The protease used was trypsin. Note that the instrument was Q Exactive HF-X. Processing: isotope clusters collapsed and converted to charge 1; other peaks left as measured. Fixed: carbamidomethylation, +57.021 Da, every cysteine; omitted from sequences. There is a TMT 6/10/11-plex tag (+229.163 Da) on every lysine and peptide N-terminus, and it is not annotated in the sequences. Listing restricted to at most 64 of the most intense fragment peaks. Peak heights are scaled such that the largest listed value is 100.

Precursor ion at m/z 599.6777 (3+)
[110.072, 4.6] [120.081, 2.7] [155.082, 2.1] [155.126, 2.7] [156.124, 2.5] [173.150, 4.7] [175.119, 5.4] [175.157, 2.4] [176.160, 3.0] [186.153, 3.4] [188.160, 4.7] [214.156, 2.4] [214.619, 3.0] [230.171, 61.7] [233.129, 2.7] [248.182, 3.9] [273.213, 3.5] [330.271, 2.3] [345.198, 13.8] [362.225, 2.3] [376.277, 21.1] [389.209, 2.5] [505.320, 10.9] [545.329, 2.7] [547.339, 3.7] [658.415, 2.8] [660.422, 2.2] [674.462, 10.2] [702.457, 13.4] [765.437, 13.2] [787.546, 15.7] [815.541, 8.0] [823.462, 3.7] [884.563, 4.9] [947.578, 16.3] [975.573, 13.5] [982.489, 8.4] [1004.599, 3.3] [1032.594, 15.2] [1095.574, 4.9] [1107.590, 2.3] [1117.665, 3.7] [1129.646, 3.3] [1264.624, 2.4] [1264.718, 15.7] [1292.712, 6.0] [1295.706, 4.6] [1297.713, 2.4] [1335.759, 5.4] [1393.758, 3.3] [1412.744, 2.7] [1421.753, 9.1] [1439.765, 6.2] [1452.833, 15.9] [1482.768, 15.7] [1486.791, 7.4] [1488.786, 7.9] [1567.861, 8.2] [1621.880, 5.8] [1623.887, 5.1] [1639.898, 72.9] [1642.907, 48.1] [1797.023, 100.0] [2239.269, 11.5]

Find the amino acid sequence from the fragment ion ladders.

Precursor (3+) at m/z 599.6777: neutral mass 1796.011 Da.

y ladder (C-terminus first), start = water + proton (19.018):
y1 376.277: +357.259 = K(+229.16)
y2 505.320: +129.043 = E
y4 765.437: +260.117 = a gap that could be L/I + M(+15.99), or P + Y
y6 982.489: +217.052 = a gap that could be C(+57.02) + G
y7 1095.574: +113.085 = L/I
y8 1452.833: +357.259 = K(+229.16)
The last y ion falls 344.19 short of MH+, which corresponds to D with the terminal +229.16

The b-ion series, read from the N-terminus, with a start of 1.007 (one proton):
b1 345.198: +344.191 = D with the terminal +229.16
b2 702.457: +357.259 = K(+229.16)
b3 815.541: +113.084 = L/I
b4 975.573: +160.032 = C(+57.02)
b5 1032.594: +57.021 = G
b6 1129.646: +97.052 = P
b7 1292.712: +163.066 = Y
b8 1421.753: +129.041 = E
Difference between MH+ less water and the last b ion: 357.25 = K(+229.16)

matched_peptide = DKLCGPYEK; calculated_mass = 1796.011 Da. Caveat: nothing in these steps tells L from I.

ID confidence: 99%
Peak assignments:
- 376.277: y1 +K
- 505.320: y2 +E
- 765.437: y4 +PY
- 982.489: y6 +CG
- 1095.574: y7 +L
- 1452.833: y8 +K
- 345.198: b1 +D
- 702.457: b2 +K
- 815.541: b3 +L
- 975.573: b4 +C
- 1032.594: b5 +G
- 1129.646: b6 +P
- 1292.712: b7 +Y
- 1421.753: b8 +E
- 674.462: a2
- 787.546: a3
- 947.578: a4
- 1004.599: a5
- 1264.718: a7
- 1393.758: a8
- 1797.023: p
- 230.171: tag ion